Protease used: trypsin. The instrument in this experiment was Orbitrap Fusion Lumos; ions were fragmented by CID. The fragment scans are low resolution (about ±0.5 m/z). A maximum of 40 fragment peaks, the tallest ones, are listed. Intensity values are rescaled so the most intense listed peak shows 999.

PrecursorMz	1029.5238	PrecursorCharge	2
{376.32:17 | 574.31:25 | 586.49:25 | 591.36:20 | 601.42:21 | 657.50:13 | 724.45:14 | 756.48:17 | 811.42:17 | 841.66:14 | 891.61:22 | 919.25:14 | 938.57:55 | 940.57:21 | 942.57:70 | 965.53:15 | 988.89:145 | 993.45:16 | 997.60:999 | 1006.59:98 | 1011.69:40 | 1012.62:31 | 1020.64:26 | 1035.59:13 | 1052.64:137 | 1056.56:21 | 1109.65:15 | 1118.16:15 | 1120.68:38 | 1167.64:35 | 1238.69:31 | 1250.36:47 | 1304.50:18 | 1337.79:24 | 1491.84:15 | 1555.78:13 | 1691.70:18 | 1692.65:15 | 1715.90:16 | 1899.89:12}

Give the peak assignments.
y1 376.32 | y6 938.57 | y7 1052.64 | y8 1167.64 | y9 1238.69 | y10 1337.79 | b6 891.61 | b7 1006.59 | b8 1120.68 | prec-H2O²⁺ 1020.64

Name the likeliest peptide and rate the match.
[+229.1629]-LC[+57.0215]AM[+15.9949]VADNPSYNTK[+229.1629]
Reliability: 99%

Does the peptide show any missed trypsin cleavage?
No, none.

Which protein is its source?
DNA ligase 3 (LIG3, P49916), residues 269 to 282.

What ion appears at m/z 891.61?
The peak at m/z 891.61 is b6: the first 6 residues (LCAMVA), charge 1+.